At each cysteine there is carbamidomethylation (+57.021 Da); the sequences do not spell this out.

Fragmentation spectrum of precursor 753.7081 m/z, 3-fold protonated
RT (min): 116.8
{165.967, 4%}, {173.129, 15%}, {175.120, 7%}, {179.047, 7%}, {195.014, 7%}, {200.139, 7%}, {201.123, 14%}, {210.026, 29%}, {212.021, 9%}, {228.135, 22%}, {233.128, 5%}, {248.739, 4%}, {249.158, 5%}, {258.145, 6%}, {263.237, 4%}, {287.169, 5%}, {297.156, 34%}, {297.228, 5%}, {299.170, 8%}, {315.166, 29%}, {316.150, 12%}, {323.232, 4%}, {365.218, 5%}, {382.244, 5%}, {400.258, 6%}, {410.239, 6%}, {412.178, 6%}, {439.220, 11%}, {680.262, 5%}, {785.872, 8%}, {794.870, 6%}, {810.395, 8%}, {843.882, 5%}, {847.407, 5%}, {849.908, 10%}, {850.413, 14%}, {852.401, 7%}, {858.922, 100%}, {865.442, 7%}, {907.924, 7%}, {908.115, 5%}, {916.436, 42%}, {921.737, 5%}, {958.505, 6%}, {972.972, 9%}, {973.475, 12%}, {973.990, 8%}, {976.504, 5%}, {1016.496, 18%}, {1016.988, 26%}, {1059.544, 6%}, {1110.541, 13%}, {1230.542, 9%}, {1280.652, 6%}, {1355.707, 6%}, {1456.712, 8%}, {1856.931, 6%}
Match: GGISIDPYTNYGRPNSKYEK
Certainty: probable
Elemental formula: C100H151N27O33
Theoretical neutral mass: 2258.0968 Da
Bond coverage: 8 of 19
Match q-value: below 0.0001
Source protein: NADPH-dependent 7-cyano-7-deazaguanine reductase (queF, Q99VP5)
Order not shown by the fragments: G1-I3, T9-R13, P14-K17, Y18-K20
Matched peaks: 173.13 -> internal IS-CO, 200.14 -> a3, 201.12 -> internal IS, 228.14 -> b3, 258.15 -> y2-H2O, 297.16 -> b4-H2O, 315.17 -> b4, 316.15 -> internal SID, 410.24 -> b5-H2O, 439.22 -> y3, 794.87 -> b15-NH3++, 810.40 -> y13++, 850.41 -> y14-NH3++, 858.92 -> y14++, 865.44 -> y7, 907.92 -> y15-NH3++, 916.44 -> y15++, 972.97 -> y16++, 973.48 -> y16++ isotope, 1016.50 -> y17++, 1016.99 -> y17++ isotope, 1456.71 -> y12

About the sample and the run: Sampled organism(s): Staphylococcus aureus. The sample: material: cytoplasmic proteins; method: label-free nanoLC-MS/MS. The digest was prepared with trypsin.